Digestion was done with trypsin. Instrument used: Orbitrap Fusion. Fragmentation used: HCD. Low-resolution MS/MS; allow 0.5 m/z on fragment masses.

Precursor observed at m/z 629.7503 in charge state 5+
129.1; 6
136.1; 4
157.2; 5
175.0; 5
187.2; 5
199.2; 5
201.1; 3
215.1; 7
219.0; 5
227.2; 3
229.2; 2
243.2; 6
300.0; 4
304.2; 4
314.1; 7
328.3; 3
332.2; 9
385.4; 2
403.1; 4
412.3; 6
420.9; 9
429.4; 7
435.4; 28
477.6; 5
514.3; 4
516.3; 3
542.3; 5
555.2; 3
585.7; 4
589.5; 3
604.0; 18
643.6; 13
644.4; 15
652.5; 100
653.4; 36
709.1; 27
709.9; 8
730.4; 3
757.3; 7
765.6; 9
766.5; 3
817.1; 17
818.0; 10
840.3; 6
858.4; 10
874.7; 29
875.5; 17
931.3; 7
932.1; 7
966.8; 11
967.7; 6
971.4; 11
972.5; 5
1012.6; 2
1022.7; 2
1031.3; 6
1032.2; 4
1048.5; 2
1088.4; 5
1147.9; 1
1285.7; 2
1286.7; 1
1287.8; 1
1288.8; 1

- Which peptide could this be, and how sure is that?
  KEGNASGITLLEALDCIIPPQRPTNKPLR [99%]

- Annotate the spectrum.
  175.0	y1+ +R
604.0	y10++
652.5	y11++ +P
709.1	y12++ +I
765.6	y13++ +I
817.1	y14++ +C
874.7	y15++ +D
966.8	y17++ +AL
1031.3	y18++ +E
215.1	b4++
644.4	b7+ +ASG
757.3	b8+ +I
858.4	b9+ +T
971.4	b10+ +L
840.3	b9-H2O+
420.9	b9-H2O++
972.5	b10+ 13C

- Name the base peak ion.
  Peak m/z 652.5 -> y11++: the last 11 residues (PPQRPTNKPLR), charge 2+.

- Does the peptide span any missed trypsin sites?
  The missed-cleavage count is 1, with no cut after K1.

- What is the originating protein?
  Elongation factor 1-alpha, oocyte form (P17508), residues 219 to 247; number of other genes with the same peptide: 1.